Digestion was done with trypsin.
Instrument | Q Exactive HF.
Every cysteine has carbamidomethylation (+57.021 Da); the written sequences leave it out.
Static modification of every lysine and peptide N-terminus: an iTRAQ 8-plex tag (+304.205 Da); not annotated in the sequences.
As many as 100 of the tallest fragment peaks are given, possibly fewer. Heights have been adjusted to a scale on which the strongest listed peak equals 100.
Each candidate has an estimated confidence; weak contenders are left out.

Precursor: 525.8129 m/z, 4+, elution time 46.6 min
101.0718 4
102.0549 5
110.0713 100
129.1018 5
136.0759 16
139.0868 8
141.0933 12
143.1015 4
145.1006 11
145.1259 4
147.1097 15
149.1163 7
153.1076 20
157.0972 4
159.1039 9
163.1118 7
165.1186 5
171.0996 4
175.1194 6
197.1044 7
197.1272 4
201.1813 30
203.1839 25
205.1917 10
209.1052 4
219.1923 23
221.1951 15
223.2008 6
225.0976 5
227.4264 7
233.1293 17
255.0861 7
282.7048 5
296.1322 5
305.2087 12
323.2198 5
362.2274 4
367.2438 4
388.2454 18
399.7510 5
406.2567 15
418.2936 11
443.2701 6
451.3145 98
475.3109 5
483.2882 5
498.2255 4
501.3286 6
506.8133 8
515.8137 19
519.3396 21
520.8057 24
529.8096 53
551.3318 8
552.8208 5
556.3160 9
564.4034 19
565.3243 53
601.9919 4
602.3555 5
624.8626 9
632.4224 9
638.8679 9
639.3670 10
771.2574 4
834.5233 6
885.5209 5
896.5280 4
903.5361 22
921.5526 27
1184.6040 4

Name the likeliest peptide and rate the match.
TILTTSHAFPYIK
Confidence in the match: confident, 99%
Other candidates: none found

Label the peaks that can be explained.
110.07: imm H; 136.08: imm Y; 197.10: internal SH-CO; 225.10: internal SH; 282.70: y2++; 296.13: internal SHA; 406.26: b1; 451.31: y1; 501.33: b2-H2O; 519.34: b2; 520.81: b7-H2O++; 529.81: b7++; 556.32: b8-H2O++; 564.40: y2; 565.32: b8++; 624.86: y8-H2O++; 632.42: b3; 638.87: b9++; 639.37: b9++ isotope; 834.52: b5; 903.54: b6-H2O; 921.55: b6

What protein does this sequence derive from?
Dedicator of cytokinesis 7 (DOCK7, A0A452FQC4), residues 1942 to 1954; number of other genes with the same peptide: 9.

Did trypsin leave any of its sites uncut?
Missed cleavages: none.

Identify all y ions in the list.
y1 and y2.

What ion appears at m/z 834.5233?
The signal at m/z 834.5233 is annotated b5: the first 5 residues (TILTT), charge 1+.